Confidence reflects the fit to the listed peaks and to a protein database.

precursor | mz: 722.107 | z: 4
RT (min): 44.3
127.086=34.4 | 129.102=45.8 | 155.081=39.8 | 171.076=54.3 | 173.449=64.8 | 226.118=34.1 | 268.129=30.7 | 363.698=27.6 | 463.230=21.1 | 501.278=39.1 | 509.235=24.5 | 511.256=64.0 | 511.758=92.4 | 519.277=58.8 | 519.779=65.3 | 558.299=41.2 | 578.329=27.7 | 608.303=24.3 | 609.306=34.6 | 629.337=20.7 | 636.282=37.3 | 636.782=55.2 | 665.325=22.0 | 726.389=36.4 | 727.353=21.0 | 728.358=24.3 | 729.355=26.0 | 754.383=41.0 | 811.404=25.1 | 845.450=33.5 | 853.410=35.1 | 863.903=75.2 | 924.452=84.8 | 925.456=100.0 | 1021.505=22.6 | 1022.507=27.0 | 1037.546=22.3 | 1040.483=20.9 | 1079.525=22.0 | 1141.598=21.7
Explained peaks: [(226.118, "GPA internal"), (268.129, "GPP(ox) internal"), (363.698, "y8++"), (501.278, "y5"), (511.758, "y12-H2O++"), (558.299, "y6"), (578.329, "b7-H2O"), (629.337, "y7"), (726.389, "y8"), (845.450, "b10-H2O"), (853.410, "y10-NH3"), (863.903, "y19++"), (1022.507, "y12-H2O"), (1040.483, "y24++"), (1141.598, "b14-H2O")]
Rank 1: GLTGPIGPP(ox)GPAGAP(ox)GDKGESGP(ox)SGPAGPTGAR [very low]
Measured neutral mass: 2884.399 Da

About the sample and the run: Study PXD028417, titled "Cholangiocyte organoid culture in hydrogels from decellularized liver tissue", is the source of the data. Species of origin: Homo sapiens. Sample conditions: run type: medium control; material: liver extracellular matrix hydrogel without cells; medium: human liver extracellular matrix hydrogel. Proteins were cut into peptides with trypsin. Precursors were fragmented using HCD; instrument: Orbitrap Fusion.